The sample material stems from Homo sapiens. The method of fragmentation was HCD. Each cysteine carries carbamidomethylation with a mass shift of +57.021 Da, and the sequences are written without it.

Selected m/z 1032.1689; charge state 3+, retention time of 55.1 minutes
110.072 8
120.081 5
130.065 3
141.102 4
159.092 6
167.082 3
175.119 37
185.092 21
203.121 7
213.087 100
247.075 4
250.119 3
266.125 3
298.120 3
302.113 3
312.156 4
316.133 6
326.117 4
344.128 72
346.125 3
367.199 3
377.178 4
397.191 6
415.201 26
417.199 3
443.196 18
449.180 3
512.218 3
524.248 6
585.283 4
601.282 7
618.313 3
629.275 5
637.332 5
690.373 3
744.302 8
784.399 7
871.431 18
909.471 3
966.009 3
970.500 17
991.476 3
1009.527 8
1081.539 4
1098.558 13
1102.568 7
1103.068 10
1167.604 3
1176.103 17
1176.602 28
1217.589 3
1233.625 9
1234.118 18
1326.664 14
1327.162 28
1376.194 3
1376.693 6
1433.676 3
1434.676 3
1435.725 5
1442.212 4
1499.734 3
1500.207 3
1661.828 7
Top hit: PDMVWDFWSLRPESLHQVSFLFSDR
Certainty: very strong
Runners-up: none found
PTMs: none
Mass error: +1.3 ppm
Matched intensity: 90%
Bonds covered: 20 of 24
Species: Homo sapiens
Observed mass: 3093.485 Da
Fragment matches:
110.072,immonium H
120.081,immonium F
159.092,immonium W
175.119,y1
185.092,a2
213.087,b2
247.075,internal-DM
266.125,internal-HQ
302.113,internal-WD
316.133,a3
326.117,b3-H2O
344.128,b3
377.178,y3
415.201,a4
443.196,b4
449.180,internal-WDF
524.248,y4
601.282,a5
618.313,y10++
629.275,b5
637.332,y5
744.302,b6
784.399,y6
871.431,y7
909.471,y15++
966.009,y16++
970.500,y8
1009.527,y17++
1081.539,y9-NH3
1098.558,y9
1102.568,y18++
1103.068,y18++ 13C
1176.103,y19++
1176.602,y19++ 13C
1233.625,y20++
1234.118,y20++ 13C
1326.664,y21++
1327.162,y21++ 13C
1376.194,y22++
1376.693,y22++ 13C
1433.676,b11
1434.676,b11 13C
1435.725,y12
1661.828,y14